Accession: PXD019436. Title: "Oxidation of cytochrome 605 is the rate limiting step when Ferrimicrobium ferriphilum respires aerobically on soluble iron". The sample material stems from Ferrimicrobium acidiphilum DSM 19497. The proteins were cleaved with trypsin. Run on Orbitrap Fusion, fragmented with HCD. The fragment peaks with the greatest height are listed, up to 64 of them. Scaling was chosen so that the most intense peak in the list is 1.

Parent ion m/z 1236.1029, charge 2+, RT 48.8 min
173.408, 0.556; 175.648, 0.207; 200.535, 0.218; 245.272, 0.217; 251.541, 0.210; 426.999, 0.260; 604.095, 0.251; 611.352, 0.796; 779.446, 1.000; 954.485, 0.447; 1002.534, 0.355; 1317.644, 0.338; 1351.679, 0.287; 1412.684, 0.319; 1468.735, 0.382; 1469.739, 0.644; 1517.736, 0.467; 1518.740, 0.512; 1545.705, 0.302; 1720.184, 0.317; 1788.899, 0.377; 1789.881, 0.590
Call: DEPEIVSAIAEDEFFPAPPELR
How sure: 90%
Could also be: none
Molecular formula: C112H167N25O38; Precursor mass error: +0.3 ppm; Matched intensity: 47%; Cleavages seen: 6 of 21; Protein: 4-hydroxy-3-methylbut-2-enyl diphosphate reductase (ispH, A0A0D8FRX4); Residues: 283-304; Precursor neutral mass: 2470.191 Da
Matched peaks:
173.408, 0.556 "?"; 175.648, 0.207 "?"; 200.535, 0.218 "?"; 245.272, 0.217 "?"; 251.541, 0.210 "?"; 426.999, 0.260 "?"; 604.095, 0.251 "?"; 611.352, 0.796 "y5"; 779.446, 1.000 "y7"; 954.485, 0.447 "b9"; 1002.534, 0.355 "?"; 1317.644, 0.338 "y11"; 1351.679, 0.287 "?"; 1412.684, 0.319 "?"; 1468.735, 0.382 "?"; 1469.739, 0.644 "?"; 1517.736, 0.467 "y13"; 1518.740, 0.512 "y13 iso1"; 1545.705, 0.302 "b14"; 1720.184, 0.317 "?"; 1788.899, 0.377 "y16"; 1789.881, 0.590 "?"